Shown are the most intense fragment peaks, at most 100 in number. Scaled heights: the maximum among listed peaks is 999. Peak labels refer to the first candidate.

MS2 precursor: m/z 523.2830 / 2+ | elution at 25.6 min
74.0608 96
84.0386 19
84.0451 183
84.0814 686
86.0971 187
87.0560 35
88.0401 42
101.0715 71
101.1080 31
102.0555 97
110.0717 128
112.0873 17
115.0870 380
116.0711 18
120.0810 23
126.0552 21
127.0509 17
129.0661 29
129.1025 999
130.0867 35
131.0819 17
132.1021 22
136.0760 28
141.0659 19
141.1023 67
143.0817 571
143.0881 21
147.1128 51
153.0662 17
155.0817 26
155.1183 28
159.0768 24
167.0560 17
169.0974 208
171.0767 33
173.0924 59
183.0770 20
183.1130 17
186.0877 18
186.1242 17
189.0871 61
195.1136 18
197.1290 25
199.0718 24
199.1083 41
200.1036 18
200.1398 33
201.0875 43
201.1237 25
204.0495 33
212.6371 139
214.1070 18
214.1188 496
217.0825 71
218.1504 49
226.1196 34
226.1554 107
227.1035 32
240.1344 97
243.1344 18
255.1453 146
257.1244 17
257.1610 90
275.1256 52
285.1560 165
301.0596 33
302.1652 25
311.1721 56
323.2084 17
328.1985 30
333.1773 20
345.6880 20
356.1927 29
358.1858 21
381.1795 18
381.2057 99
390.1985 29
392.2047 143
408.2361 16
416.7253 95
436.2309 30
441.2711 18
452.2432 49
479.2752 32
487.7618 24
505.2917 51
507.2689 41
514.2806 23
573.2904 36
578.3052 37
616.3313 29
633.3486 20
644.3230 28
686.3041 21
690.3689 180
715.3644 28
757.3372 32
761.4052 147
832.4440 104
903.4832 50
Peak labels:
  255.1453 y2
  392.2047 y3
  505.2917 y4
  633.3486 y5
  690.3689 y6
  345.6880 y6(2+)
  761.4052 y7
  381.2057 y7(2+)
  832.4440 y8
  416.7253 y8(2+)
  903.4832 y9
  452.2432 y9(2+)
  487.7618 y10(2+)
  143.0817 b2
  214.1188 b3
  285.1560 b4
  356.1927 b5
  115.0870 a2
  186.1242 a3
  257.1610 a4
  328.1985 a5
  514.2806 parent-H2O(2+)
  129.0661 int. AG
  186.0877 int. GQ
  200.1036 int. AAG
  257.1244 int. AGQ
  275.1256 int. HH
  436.2309 int. GQIH
  84.0451 Q-NH3 immonium
  86.0971 L/I immonium
  101.0715 Q immonium
  110.0717 H immonium
Proposed peptide: AAAAAGQIHHV - very high
Modified residues: none; Molecular formula: C45H72N16O13; Error: +4.7 ppm; Backbone bonds with an ion: 9 of 10; Stretches of unproven order: H10-V11

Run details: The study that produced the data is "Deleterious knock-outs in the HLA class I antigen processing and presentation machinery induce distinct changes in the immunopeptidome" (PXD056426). Sample source (organism): Homo sapiens. Conditions of this sample: strain: HAP1; material: cultured cells; extract: HLA class I immunopeptides (W6/32 immunoprecipitation). Undigested sample; no protease applied. These are HCD spectra acquired on Q Exactive HF.